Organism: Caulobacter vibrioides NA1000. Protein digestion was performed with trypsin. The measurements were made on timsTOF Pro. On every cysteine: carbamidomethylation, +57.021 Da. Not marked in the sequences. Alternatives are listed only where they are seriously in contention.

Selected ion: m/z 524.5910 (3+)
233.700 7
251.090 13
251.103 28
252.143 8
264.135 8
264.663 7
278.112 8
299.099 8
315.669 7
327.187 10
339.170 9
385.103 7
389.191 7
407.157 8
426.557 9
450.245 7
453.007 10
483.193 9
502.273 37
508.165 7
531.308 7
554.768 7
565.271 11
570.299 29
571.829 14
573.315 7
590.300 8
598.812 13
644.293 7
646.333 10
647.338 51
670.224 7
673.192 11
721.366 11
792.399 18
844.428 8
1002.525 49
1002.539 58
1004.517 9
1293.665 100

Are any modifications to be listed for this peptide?
No.

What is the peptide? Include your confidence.
DYPGHPLAGVDFQR
P(correct): 99%

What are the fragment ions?
251.10 a(2), 389.19 int(PGHP), 450.25 y(3), 502.27 int(PGHPL), 565.27 y(4), 570.30 y(10)^2+, 573.32 int(PGHPLA), 590.30 y(11)-NH3^2+, 598.81 y(11)^2+, 646.33 y(5)-H2O, 647.34 y(12)^2+, 721.37 y(6), 792.40 y(7), 1002.54 y(9), 1293.67 y(12)

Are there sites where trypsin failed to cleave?
No missed sites.

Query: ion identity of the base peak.
Assignment for m/z 1293.665: y(12), i.e. the last 12 residues (PGHPLAGVDFQR), charge 1+.